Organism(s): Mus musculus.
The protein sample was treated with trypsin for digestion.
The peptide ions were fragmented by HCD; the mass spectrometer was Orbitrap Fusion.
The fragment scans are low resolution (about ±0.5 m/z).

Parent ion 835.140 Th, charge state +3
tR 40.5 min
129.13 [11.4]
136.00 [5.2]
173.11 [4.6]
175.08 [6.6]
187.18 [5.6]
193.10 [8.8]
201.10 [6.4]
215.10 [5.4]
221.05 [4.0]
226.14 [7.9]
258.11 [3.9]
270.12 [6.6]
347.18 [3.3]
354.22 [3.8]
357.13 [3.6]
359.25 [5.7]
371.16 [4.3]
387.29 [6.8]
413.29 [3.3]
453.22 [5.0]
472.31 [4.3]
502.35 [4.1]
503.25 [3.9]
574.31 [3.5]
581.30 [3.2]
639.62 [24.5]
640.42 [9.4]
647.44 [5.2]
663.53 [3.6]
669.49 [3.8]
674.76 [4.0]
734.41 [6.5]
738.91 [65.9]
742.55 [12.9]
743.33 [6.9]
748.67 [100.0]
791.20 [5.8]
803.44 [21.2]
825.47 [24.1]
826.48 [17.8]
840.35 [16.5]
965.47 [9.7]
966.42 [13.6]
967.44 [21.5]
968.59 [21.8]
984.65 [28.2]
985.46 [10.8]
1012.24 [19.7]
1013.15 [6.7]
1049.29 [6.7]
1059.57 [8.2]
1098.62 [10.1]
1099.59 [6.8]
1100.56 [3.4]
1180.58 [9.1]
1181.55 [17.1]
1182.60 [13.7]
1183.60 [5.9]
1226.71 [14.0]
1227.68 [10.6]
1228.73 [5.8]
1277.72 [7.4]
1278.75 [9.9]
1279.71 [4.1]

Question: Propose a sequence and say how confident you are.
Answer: TLYRLPEPQKPQVKPPEDIVR (prob. 99%)

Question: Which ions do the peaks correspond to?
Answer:
639.62	y(11)^2
825.47	y(7)
840.35	b(14)^2
1226.71	b(10)
1227.68	b(10) 13C
1098.62	b(9)
1180.58	y(10)
1059.57	b(18)^2
1277.72	y(11)
387.29	y(3)
1099.59	b(9) 13C
175.08	y(1)
187.18	a(2)
215.10	b(2)
136.00	immonium Y
647.44	b(5)
502.35	y(4)
413.29	y(7)^2

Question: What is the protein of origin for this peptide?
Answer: Tight junction protein 1 (Tjp1, P39447), residues 1321 to 1341.

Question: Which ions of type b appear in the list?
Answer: b2, b5, b9, b10, b14 and b18.

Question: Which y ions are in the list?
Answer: y1, y3, y4, y7, y10 and y11.